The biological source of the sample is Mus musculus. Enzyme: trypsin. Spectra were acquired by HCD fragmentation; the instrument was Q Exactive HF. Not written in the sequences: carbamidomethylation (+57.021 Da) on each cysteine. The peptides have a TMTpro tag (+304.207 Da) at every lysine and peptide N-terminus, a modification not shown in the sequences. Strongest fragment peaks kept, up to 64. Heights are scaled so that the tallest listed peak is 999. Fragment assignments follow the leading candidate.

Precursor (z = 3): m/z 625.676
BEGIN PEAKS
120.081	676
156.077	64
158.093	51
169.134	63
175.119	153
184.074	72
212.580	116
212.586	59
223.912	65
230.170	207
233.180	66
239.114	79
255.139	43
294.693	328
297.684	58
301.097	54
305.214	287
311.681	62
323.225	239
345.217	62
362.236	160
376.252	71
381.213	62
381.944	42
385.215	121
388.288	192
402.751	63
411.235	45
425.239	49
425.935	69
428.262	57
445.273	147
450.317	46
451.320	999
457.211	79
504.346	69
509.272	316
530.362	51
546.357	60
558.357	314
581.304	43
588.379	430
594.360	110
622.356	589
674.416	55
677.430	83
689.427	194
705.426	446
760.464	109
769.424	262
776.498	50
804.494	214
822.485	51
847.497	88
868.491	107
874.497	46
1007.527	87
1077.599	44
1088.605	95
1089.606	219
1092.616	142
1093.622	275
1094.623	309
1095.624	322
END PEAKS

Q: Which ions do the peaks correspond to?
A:
- 120.081: immonium F
- 239.114: int TH
- 294.693: y2^2
- 305.214: whole tag
- 345.217: y3^2
- 362.236: b1
- 445.273: b2-64
- 451.320: y1
- 509.272: b2
- 558.357: b3-64
- 588.379: y2
- 594.360: a3
- 622.356: b3
- 689.427: y3
- 705.426: b4-64
- 760.464: y4
- 769.424: b4
- 804.494: b5-64
- 847.497: y5
- 868.491: b5
- 1007.527: y6

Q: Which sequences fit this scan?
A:
  GM(+15.99)IFVCSATHK (99%)

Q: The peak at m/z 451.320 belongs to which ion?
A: The peak at m/z 451.320 belongs to y1, i.e. the last residue (K), charge 1+.

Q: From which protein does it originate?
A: Splicing factor 3B subunit 3 (Sf3b3, Q921M3), residues 284 to 294.

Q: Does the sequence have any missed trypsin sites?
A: No site was missed.